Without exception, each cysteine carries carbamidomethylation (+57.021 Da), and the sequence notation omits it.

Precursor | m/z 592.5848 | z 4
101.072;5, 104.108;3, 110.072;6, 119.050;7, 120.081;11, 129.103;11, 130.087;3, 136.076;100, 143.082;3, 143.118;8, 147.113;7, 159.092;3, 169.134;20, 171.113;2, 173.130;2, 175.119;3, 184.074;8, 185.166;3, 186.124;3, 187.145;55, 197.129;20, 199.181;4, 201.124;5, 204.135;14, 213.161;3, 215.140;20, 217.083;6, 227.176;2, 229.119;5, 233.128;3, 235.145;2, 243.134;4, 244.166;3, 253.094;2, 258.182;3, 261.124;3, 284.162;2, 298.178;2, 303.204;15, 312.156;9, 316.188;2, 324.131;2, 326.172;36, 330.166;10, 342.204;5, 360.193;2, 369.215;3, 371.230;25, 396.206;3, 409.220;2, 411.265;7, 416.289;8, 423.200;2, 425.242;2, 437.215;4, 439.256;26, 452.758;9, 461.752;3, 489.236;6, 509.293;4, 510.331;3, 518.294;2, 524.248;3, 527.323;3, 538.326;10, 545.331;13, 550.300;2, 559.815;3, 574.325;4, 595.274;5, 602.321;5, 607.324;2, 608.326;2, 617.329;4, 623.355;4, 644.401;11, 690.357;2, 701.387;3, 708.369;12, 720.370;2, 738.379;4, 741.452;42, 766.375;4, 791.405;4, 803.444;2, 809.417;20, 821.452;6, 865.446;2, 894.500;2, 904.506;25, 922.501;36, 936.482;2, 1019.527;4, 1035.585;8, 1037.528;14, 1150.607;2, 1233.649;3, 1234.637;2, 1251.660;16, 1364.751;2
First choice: TLTAVHDAILTDLVYPVEIVGK - near certain, 99%
Formula: C109H179N25O33
Backbone bonds with an ion: 17 of 21
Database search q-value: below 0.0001
Protein's organism: Neurospora crassa
Precursor neutral mass: 2366.310 Da
Residues whose order the peaks leave open: T1-L2, A4-H6, T11-D12
Ions assigned: imm(H) = 110.072, y1-H2O = 129.103, y1-NH3 = 130.087, imm(Y) = 136.076, internal AV-CO = 143.118, y1 = 147.113, internal AV = 171.113, internal LV-CO = 185.166, y2-H2O = 186.124, a2 = 187.145, b2-H2O = 197.129, internal IL-CO = 199.181, internal DL-CO = 201.124, y2 = 204.135, internal LV = 213.161, b2 = 215.140, internal TD = 217.083, internal IL = 227.176, internal DL = 229.119, internal YP-CO = 233.128, internal EI = 243.134, internal HD = 253.094, internal YP = 261.124, b3-H2O = 298.178, y3 = 303.204, internal LTD-H2O = 312.156, b3 = 316.188, internal HDA = 324.131, internal PVE = 326.172, internal LTD = 330.166, internal VEI = 342.204, internal VYP = 360.193, b4-H2O = 369.215, y7(2+) = 371.230, b8-H2O(2+) = 396.206, internal TAVH = 409.220, y4 = 416.289, internal AVHD = 423.200, internal HDAI = 437.215, internal PVEI = 439.256, y8(2+) = 452.758, b9(2+) = 461.752, internal YPVE = 489.236, b10-H2O(2+) = 509.293, b10(2+) = 518.294, y5-H2O = 527.323, internal PVEIV = 538.326, y5 = 545.331, b11-H2O(2+) = 559.815, b12-H2O(2+) = 617.329, b6 = 623.355, y6 = 644.401, b7-H2O = 720.370, b7 = 738.379, y7 = 741.452, b8-H2O = 791.405, b8 = 809.417, a9 = 894.500, y8 = 904.506, b9 = 922.501, b10 = 1035.585, b12-H2O = 1233.649, b12 = 1251.660, b13 = 1364.751

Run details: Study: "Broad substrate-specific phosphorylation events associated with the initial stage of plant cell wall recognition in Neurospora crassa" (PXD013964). Taxonomy: Neurospora crassa. Sample details: strain: FGSC 2489; genotype: wild type; medium: Vogel's salts, pre-grown on 2% sucrose; treatment: cellobiose; dose: 0.5%; time: 2 minute. The enzyme used for digestion was trypsin. Data acquired on Q Exactive.